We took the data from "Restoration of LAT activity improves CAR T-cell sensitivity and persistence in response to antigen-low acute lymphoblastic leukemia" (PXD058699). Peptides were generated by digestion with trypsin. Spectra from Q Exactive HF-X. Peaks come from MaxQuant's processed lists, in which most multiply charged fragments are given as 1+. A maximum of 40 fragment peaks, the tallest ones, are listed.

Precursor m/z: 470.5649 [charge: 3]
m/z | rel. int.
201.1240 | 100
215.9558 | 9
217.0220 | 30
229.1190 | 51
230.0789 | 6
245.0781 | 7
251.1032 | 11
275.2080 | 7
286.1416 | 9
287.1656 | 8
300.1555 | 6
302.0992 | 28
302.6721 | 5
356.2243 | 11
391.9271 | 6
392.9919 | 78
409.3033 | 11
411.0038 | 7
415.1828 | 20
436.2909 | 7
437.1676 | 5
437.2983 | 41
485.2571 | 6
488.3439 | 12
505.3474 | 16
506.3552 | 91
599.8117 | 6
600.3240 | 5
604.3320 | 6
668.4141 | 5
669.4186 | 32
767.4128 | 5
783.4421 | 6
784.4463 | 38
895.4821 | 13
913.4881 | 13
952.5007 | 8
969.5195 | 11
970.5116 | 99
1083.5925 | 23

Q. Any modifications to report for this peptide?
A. Yes, report phosphorylation on S9, a SILAC label on K11 and a SILAC label on K12.

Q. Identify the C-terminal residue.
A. Lysine (K)

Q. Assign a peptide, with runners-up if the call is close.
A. LDLGEDYPS[+79.9663]GK[+4.0251]K[+4.0251]
Chance of being right: 99%

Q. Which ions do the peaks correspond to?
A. 201.12 -> a(2), 229.12 -> b(2), 245.08 -> internal ED, 286.14 -> internal DLG, 300.16 -> internal LGE, 302.10 -> internal GED, 302.67 -> y(5)++, 409.30 -> y(4)-H3PO4, 415.18 -> internal DLGE, 506.36 -> y(5)-H3PO4, 599.81 -> y(11)-H3PO4++, 600.32 -> y(11)-H3PO4++ isotope, 604.33 -> y(5), 669.42 -> y(6)-H3PO4, 767.41 -> y(6), 784.45 -> y(7)-H3PO4, 913.49 -> y(8)-H3PO4, 970.51 -> y(9)-H3PO4, 1083.59 -> y(10)-H3PO4

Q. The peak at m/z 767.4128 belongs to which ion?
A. m/z: 767.4128 | Ion: y(6) | Description: the last 6 residues (YPSGKK), charge 1+

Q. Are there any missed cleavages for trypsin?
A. There are none.